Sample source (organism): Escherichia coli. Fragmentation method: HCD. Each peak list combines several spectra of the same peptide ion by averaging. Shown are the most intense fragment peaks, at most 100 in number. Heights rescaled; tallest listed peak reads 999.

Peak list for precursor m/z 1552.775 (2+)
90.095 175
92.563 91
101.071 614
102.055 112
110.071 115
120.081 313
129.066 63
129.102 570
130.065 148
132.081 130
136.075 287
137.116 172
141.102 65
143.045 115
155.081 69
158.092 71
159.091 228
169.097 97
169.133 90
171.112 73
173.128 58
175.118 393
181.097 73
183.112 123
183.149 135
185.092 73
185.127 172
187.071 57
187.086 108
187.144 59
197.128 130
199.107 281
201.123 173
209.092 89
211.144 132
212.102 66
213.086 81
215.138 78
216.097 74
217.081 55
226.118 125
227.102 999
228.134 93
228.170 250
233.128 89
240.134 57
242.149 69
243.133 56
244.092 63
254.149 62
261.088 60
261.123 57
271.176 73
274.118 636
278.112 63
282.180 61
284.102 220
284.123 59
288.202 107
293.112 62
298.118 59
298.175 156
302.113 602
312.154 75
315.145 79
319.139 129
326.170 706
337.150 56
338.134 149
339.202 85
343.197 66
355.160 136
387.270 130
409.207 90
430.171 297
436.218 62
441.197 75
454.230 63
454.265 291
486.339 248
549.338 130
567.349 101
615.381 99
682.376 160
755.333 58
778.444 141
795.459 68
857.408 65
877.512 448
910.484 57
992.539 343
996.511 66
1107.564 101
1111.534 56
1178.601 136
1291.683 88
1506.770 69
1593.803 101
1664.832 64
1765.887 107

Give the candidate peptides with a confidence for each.
DWQPEVKLDLDTASSQLADDVYEVVLR, 0.99

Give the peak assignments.
175.118 -> y1 +R; 288.202 -> y2 +L; 387.270 -> y3 +V; 486.339 -> y4 +V; 615.381 -> y5 +E; 778.444 -> y6 +Y; 877.512 -> y7 +V; 992.539 -> y8 +D; 1107.564 -> y9 +D; 1178.601 -> y10 +A; 1291.683 -> y11 +L; 1506.770 -> y13 +SQ; 1593.803 -> y14 +S; 1664.832 -> y15 +A; 1765.887 -> y16 +T; 302.113 -> b2 +DW; 430.171 -> b3 +Q; 755.333 -> b6 +PEV; 996.511 -> b8 +KL; 1111.534 -> b9 +D; 158.092 -> y1-NH3; 271.176 -> y2-NH3; 284.102 -> b2-H2O; 274.118 -> a2; 326.170 -> int(PEV); 337.150 -> int(QPE-H2O); 355.160 -> int(QPE); 454.230 -> int(QPEV); 454.265 -> int(PEVK); 567.349 -> int(PEVKL); 682.376 -> int(PEVKLD); 101.071 -> immonium Q; 102.055 -> immonium E; 136.075 -> immonium Y; 159.091 -> immonium W

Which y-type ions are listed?
y1, y2, y3, y4, y5, y6, y7, y8, y9, y10, y11, y13, y14, y15 and y16.